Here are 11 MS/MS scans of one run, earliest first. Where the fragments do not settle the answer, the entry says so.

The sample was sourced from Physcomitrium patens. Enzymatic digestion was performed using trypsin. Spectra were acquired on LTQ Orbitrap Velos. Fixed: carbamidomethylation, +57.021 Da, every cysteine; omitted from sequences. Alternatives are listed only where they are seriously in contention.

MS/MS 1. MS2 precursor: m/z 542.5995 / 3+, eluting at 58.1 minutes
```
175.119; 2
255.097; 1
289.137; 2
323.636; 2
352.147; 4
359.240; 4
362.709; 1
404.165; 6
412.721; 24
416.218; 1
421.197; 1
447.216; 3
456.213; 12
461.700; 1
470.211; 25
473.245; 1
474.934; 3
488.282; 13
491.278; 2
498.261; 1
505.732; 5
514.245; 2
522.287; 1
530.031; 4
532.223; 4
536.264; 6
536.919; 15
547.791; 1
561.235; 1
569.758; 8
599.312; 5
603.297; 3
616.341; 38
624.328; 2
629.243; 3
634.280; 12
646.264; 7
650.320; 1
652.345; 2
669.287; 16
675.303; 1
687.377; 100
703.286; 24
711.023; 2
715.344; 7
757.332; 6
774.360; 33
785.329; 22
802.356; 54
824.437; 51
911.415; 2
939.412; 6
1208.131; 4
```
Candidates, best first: {"CKDQNGVHAQEALR": 0.99}
Matched intensity: 86%
Identified fragments:
- 175.119: y(1)
- 359.240: y(3)
- 488.282: y(4)
- 616.341: y(5)
- 687.377: y(6)
- 824.437: y(7)
- 412.721: y(7)++
- 547.791: y(10)++
- 289.137: b(2)
- 404.165: b(3)
- 532.223: b(4)
- 646.264: b(5)
- 323.636: b(5)++
- 703.286: b(6)
- 352.147: b(6)++
- 802.356: b(7)
- 939.412: b(8)
- 470.211: b(8)++
- 505.732: b(9)++
- 569.758: b(10)++
- 634.280: b(11)++
- 599.312: y(5)-NH3
- 603.297: y(11)-NH3++
- 629.243: b(5)-NH3
- 785.329: b(7)-NH3
- 461.700: b(8)-NH3++
- 561.235: b(10)-NH3++
- 774.360: a(7)
- 911.415: a(8)
- 536.919: parent-NH3+++

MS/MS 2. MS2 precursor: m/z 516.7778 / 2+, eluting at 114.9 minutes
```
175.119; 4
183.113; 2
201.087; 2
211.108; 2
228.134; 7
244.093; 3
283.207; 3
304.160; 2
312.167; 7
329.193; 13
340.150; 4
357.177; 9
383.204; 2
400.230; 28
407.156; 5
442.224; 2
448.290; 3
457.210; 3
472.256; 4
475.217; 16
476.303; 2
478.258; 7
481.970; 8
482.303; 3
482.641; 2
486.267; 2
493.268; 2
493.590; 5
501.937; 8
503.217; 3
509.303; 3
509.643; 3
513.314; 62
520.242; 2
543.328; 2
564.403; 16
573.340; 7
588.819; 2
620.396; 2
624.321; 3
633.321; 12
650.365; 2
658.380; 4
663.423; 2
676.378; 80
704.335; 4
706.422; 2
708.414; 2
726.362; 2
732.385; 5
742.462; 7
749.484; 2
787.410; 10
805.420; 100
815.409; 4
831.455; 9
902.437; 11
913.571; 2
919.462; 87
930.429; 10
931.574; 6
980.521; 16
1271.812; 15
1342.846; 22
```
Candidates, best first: {"INEYLAPGR": 0.99}
Matched intensity: 66%
Identified fragments:
- 175.119: y(1)
- 329.193: y(3)
- 400.230: y(4)
- 513.314: y(5)
- 676.378: y(6)
- 805.420: y(7)
- 919.462: y(8)
- 228.134: b(2)
- 357.177: b(3)
- 520.242: b(4)
- 633.321: b(5)
- 312.167: y(3)-NH3
- 383.204: y(4)-NH3
- 787.410: y(7)-H2O
- 902.437: y(8)-NH3
- 211.108: b(2)-NH3
- 340.150: b(3)-NH3
- 503.217: b(4)-NH3
- 244.093: internal NE
- 407.156: internal NEY

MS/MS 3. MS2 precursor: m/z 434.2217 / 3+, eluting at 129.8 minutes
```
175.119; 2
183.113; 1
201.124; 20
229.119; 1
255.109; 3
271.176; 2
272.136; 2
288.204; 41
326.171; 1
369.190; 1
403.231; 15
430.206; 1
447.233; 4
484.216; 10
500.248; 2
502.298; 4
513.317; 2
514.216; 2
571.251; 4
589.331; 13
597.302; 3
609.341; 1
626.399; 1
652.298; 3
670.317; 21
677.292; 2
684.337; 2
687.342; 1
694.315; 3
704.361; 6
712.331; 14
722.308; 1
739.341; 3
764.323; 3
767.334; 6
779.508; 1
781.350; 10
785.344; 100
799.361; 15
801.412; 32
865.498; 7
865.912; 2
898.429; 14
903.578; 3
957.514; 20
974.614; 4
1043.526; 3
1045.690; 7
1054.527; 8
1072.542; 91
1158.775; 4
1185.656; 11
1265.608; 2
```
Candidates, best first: {"DLDRPDSVDLR": 0.99}
Matched intensity: 62%
Identified fragments:
- 175.119: y(1)
- 288.204: y(2)
- 403.231: y(3)
- 502.298: y(4)
- 589.331: y(5)
- 704.361: y(6)
- 801.412: y(7)
- 957.514: y(8)
- 1072.542: y(9)
- 229.119: b(2)
- 500.248: b(4)
- 597.302: b(5)
- 712.331: b(6)
- 799.361: b(7)
- 898.429: b(8)
- 271.176: y(2)-NH3
- 1054.527: y(9)-H2O
- 694.315: b(6)-H2O
- 781.350: b(7)-H2O
- 201.124: a(2)
- 684.337: a(6)
- 272.136: internal DR
- 369.190: internal DRP
- 484.216: internal DRPD
- 514.216: internal PDSVD

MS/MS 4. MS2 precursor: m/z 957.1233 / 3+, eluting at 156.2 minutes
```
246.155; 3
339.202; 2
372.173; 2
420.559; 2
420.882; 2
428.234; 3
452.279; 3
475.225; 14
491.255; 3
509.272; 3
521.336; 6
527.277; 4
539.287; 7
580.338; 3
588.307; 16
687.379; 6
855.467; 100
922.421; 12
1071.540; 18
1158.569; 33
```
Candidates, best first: {"STPAGILQGNSPGNSGGSESSEPAVIGGDAR": 0.90}
Matched intensity: 88%
Organism: Physcomitrium patens
Identified fragments:
- 246.155: y(2)
- 475.225: y(5)
- 588.307: y(6)
- 687.379: y(7)
- 855.467: y(9)
- 428.234: y(9)++
- 1071.540: y(11)
- 1158.569: y(12)
- 922.421: y(20)++
- 527.277: b(6)
- 509.272: b(6)-H2O
- 339.202: internal PAGI

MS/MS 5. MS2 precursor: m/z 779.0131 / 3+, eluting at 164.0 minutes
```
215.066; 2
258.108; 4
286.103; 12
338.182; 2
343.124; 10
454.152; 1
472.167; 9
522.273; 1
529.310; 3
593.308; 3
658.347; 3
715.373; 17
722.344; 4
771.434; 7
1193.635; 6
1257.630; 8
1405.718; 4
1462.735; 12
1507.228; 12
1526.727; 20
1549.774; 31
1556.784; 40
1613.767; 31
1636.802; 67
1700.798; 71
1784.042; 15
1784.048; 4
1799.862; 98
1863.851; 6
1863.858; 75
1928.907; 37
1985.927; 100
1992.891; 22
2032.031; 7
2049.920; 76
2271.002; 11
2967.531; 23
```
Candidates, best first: {"[+42.0106]-GDAGEYSSGPDRHELEASLM[+15.9949]R": 0.99}
Matched intensity: 84%
Organism: Physcomitrium patens
Identified fragments:
- 522.273: y(4)
- 593.308: y(5)
- 722.344: y(6)
- 1257.630: y(10)
- 1526.727: y(13)
- 1613.767: y(14)
- 1700.798: y(15)
- 1863.858: y(16)
- 1992.891: y(17)
- 2049.920: y(18)
- 215.066: b(2)
- 286.103: b(3)
- 343.124: b(4)
- 472.167: b(5)
- 529.310: y(5)-CH4SO
- 658.347: y(6)-CH4SO
- 771.434: y(7)-CH4SO
- 1193.635: y(10)-CH4SO
- 1405.718: y(12)-CH4SO
- 1462.735: y(13)-CH4SO
- 1549.774: y(14)-CH4SO
- 1636.802: y(15)-CH4SO
- 1799.862: y(16)-CH4SO
- 1928.907: y(17)-CH4SO
- 1985.927: y(18)-CH4SO
- 454.152: b(5)-H2O
- 258.108: a(3)

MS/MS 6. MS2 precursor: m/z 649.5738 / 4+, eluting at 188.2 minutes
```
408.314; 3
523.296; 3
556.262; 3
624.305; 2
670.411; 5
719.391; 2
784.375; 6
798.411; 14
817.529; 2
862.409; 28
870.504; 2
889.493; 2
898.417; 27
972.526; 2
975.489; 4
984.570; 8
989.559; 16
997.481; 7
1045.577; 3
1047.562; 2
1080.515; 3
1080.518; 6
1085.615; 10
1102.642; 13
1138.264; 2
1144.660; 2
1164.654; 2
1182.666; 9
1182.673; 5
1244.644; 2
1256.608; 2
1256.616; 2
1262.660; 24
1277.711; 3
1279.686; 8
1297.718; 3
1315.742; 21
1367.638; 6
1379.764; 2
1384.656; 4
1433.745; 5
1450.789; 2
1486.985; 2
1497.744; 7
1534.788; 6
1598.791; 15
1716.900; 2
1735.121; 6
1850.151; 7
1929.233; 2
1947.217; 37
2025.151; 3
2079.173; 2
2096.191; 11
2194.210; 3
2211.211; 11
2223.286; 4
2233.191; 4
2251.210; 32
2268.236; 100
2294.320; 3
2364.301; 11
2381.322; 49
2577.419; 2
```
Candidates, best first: {"[-17.0265]-QHHGLLDNVTLQSGHIPETM[+15.9949]VGGR": 0.90}
Matched intensity: 24%
Identified fragments:
- 862.409: y(8)
- 975.489: y(9)
- 1256.608: y(12)
- 1384.656: y(13)
- 1497.744: y(14)
- 1598.791: y(15)
- 556.262: b(5)
- 784.375: b(7)
- 898.417: b(8)
- 997.481: b(9)
- 798.411: y(8)-CH4SO
- 1367.638: y(13)-NH3
- 1433.745: y(14)-CH4SO
- 1534.788: y(15)-CH4SO
- 1080.518: b(10)-H2O

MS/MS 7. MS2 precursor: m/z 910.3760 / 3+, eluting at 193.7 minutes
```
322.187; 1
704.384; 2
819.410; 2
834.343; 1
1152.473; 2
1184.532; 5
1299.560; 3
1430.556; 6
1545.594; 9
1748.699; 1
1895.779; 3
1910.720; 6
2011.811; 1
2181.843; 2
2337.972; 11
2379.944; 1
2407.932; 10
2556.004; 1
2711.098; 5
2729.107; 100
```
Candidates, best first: {"[+42.0106]-AYDGNRDFGGGYDDSYDDRPEFR": 0.90}
Matched intensity: 96%
Identified fragments:
- 322.187: y(2)
- 704.384: y(5)
- 819.410: y(6)
- 1184.532: y(9)
- 1299.560: y(10)
- 1748.699: y(15)
- 1895.779: y(16)
- 2337.972: y(20)
- 834.343: b(7)
- 1152.473: b(11)
- 1430.556: b(13)
- 1545.594: b(14)
- 1910.720: b(17)
- 2181.843: b(19)
- 2407.932: b(21)
- 2379.944: a(21)
- 2729.107: parent

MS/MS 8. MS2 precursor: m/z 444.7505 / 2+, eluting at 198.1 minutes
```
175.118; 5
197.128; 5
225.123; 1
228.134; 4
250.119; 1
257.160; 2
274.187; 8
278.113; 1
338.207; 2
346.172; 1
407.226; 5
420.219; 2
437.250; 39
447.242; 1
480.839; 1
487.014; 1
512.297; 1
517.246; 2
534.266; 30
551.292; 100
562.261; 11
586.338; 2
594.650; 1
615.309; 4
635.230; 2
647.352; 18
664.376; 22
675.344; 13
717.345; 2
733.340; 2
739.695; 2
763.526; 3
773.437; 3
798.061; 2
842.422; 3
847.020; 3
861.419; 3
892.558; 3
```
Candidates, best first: {"[-17.0265]-QLLNYVR": 0.99}
Matched intensity: 79%
Organism: Physcomitrium patens
Identified fragments:
- 175.118: y(1)
- 274.187: y(2)
- 437.250: y(3)
- 551.292: y(4)
- 664.376: y(5)
- 225.123: b(2)
- 338.207: b(3)
- 615.309: b(5)
- 257.160: y(2)-NH3
- 420.219: y(3)-NH3
- 534.266: y(4)-NH3
- 647.352: y(5)-NH3
- 197.128: a(2)
- 228.134: internal LN
- 250.119: internal NY-CO
- 278.113: internal NY

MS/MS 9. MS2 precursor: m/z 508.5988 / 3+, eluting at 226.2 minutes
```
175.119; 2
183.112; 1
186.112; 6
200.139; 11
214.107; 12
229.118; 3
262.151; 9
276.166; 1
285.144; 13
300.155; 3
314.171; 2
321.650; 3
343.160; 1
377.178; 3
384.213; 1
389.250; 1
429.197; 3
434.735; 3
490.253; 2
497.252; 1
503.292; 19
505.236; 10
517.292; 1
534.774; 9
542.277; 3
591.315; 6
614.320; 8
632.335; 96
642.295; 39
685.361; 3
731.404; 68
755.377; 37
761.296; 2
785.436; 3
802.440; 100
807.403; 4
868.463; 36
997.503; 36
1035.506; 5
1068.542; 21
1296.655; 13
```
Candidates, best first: {"NIDLAELLHQDSR": 0.99}
Matched intensity: 41%
Organism: Physcomitrium patens
Identified fragments:
- 175.119: y(1)
- 262.151: y(2)
- 377.178: y(3)
- 505.236: y(4)
- 642.295: y(5)
- 321.650: y(5)++
- 755.377: y(6)
- 868.463: y(7)
- 434.735: y(7)++
- 997.503: y(8)
- 1068.542: y(9)
- 534.774: y(9)++
- 591.315: y(10)++
- 1296.655: y(11)
- 343.160: b(3)
- 490.253: y(8)-H2O++
- 200.139: a(2)
- 300.155: internal DLA
- 314.171: internal LAE
- 429.197: internal DLAE

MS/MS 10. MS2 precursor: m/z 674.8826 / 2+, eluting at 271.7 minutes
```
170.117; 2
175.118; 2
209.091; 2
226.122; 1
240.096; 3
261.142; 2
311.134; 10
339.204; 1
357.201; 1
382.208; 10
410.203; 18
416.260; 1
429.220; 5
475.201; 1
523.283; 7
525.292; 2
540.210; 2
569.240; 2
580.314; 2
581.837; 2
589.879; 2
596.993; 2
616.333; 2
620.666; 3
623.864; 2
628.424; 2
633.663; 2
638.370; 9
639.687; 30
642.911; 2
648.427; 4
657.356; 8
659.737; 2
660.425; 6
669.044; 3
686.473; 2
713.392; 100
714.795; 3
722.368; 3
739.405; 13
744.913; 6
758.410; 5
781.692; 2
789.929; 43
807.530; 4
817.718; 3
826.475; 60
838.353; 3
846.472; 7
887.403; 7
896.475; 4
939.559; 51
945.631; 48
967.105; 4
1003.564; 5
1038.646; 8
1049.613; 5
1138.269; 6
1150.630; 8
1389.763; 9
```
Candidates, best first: {"[-17.0265]-QQAVLLPAELAGR": 0.99}
Matched intensity: 47%
Organism: Physcomitrium patens
Identified fragments:
- 175.118: y(1)
- 416.260: y(4)
- 713.392: y(7)
- 357.201: y(7)++
- 826.475: y(8)
- 939.559: y(9)
- 240.096: b(2)
- 311.134: b(3)
- 410.203: b(4)
- 523.283: b(5)
- 382.208: a(4)

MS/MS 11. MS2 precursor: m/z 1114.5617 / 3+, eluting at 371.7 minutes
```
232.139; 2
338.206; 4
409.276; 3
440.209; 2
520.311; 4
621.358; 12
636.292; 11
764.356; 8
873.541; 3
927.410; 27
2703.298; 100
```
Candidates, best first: {"[-17.0265]-QLLVTTPGLGDYISGAILFEETLYQSTTDGR": 0.60}
Identified fragments:
- 232.139: y(2)
- 636.292: y(6)
- 764.356: y(7)
- 927.410: y(8)
- 2703.298: y(25)
- 338.206: b(3)
- 520.311: b(5)-H2O
- 621.358: b(6)-H2O
- 440.209: internal PGLGD